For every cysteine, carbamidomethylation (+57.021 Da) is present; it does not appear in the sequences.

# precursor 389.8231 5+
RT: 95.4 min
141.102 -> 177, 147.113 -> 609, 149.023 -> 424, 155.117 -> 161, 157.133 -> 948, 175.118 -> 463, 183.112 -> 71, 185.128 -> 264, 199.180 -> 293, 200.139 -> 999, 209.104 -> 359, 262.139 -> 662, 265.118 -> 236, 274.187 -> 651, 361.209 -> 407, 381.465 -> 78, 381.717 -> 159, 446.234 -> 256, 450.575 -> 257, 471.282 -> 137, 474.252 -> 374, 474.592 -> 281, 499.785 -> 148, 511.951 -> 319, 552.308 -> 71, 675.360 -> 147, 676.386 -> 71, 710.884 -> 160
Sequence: NIAIIAHVDHGKTTLVDK (probable, 90%)
Elemental formula: C86H145N25O26
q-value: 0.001
From protein: Large ribosomal subunit assembly factor BipA (typA, Q88CY5)
Peaks accounted for: 200.139 [a2]; 157.133 [IA-28 internal]; 262.139 [y2]; 147.113 [y1]; 361.209 [y3]; 474.252 [y13^3+]; 209.104 [AH internal]; 511.951 [y14^3+]; 185.128 [IA internal]; 450.575 [y12^3+]; 710.884 [y13^2+]; 499.785 [y9^2+]; 675.360 [y12^2+]; 676.386 [y6]

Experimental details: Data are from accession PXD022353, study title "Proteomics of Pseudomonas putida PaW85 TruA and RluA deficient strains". The sample is from Pseudomonas putida KT2440. Experimental condition: strain: PaW85 (KT2440 isogenic); material: whole cells; genotype: wild type; medium: M9 glucose + casamino acids; time: mid-log phase. The protein sample was treated with trypsin for digestion. Run on LTQ Orbitrap XL.